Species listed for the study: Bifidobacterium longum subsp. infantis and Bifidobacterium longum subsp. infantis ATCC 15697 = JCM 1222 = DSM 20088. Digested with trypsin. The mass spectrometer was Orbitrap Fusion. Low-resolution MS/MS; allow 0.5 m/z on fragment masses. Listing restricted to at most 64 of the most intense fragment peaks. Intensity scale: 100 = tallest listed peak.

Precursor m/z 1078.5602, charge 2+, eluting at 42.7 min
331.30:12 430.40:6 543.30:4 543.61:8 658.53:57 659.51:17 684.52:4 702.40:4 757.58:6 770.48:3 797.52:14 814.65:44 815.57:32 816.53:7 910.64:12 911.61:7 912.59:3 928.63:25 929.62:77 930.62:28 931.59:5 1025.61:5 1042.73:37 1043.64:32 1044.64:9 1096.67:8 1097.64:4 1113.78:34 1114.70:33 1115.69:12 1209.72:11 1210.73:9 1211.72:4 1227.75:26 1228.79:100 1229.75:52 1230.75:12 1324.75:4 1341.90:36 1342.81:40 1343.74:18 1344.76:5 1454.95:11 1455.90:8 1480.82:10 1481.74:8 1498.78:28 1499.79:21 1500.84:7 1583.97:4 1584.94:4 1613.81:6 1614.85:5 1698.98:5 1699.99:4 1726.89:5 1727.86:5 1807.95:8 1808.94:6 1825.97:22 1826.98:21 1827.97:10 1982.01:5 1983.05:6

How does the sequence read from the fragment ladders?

Precursor m/z = 1078.5602, charge = 2+, neutral mass = 2155.106 Da.

Reading from the C-terminal end, the y series starts at water plus a proton (19.018):
y(n) 331.30: +312.28 = maybe R + R
y(n) 543.61: +212.31 = a gap that could be D + P, or L/I + V
y(n) 658.53: +114.92 = D
y(n) 757.58: +99.05 = V
y(n) 814.65: +57.07 = G
y(n) 929.62: +114.97 = D
y(n) 1042.73: +113.11 = L/I
y(n) 1113.78: +71.05 = A
y(n) 1228.79: +115.01 = D
y(n) 1341.90: +113.11 = L/I
y(n) 1454.95: +113.05 = L/I
y(n) 1583.97: +129.02 = E
Subtracting the last y ion from MH+: 572.14 = residues not identified by this step

b series, read from the N-terminus, beginning at a proton (1.007):
b(n) 702.40: +701.39 = residues not identified by this step
b(n) 928.63: +226.23 = a gap that could be E + P, or L/I + L/I
b(n) 1227.75: +299.12 = a gap that could be L/I + W
b(n) 1342.81: +115.06 = D
b(n) 1498.78: +155.97 = a gap that could be R, or G + V
b(n) 1613.81: +115.03 = D
b(n) 1726.89: +113.08 = L/I
b(n) 1825.97: +99.08 = V
b(n) 1982.01: +156.04 = a gap that could be R, or G + V
The gap from the last b ion to the whole peptide (MH+, less water) is 156.09, which corresponds to R

Combined: <572.14>ELLDALDGVDLV<156.04>R. These steps give only the mass of each gap. L stands for leucine or isoleucine, which have the same mass.

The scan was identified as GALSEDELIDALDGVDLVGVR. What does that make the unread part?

The gap of 572.14 is GALSED, calculated 572.244.
The gap of 156.04 is GV, calculated 156.090.
Its calculated mass is 2155.101 Da, and the precursor gives 2155.106.

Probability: 99%
Identified fragments:
| m/z | ion |
|---|---|
| 331.30 | y3+ |
| 543.61 | y5+ |
| 658.53 | y6+ |
| 659.51 | y6+ 13C |
| 684.52 | b7-H2O+ |
| 702.40 | b7+ |
| 757.58 | y7+ |
| 797.52 | b8-H2O+ |
| 814.65 | y8+ |
| 910.64 | b9-H2O+ |
| 928.63 | b9+ |
| 929.62 | y9+ |
| 930.62 | y9+ 13C |
| 1042.73 | y10+ |
| 1096.67 | b11-H2O+ |
| 1113.78 | y11+ |
| 1209.72 | b12-H2O+ |
| 1227.75 | b12+ |
| 1228.79 | y12+ |
| 1229.75 | y12+ 13C |
| 1341.90 | y13+ |
| 1342.81 | b13+ |
| 1343.74 | b13+ 13C |
| 1454.95 | y14+ |
| 1455.90 | y14+ 13C |
| 1480.82 | b15-H2O+ |
| 1481.74 | b15-H2O+ 13C |
| 1498.78 | b15+ |
| 1499.79 | b15+ 13C |
| 1583.97 | y15+ |
| 1584.94 | y15+ 13C |
| 1613.81 | b16+ |
| 1614.85 | b16+ 13C |
| 1726.89 | b17+ |
| 1727.86 | b17+ 13C |
| 1807.95 | b18-H2O+ |
| 1808.94 | b18-H2O+ 13C |
| 1825.97 | b18+ |
| 1826.98 | b18+ 13C |
| 1982.01 | b20+ |
| 1983.05 | b20+ 13C |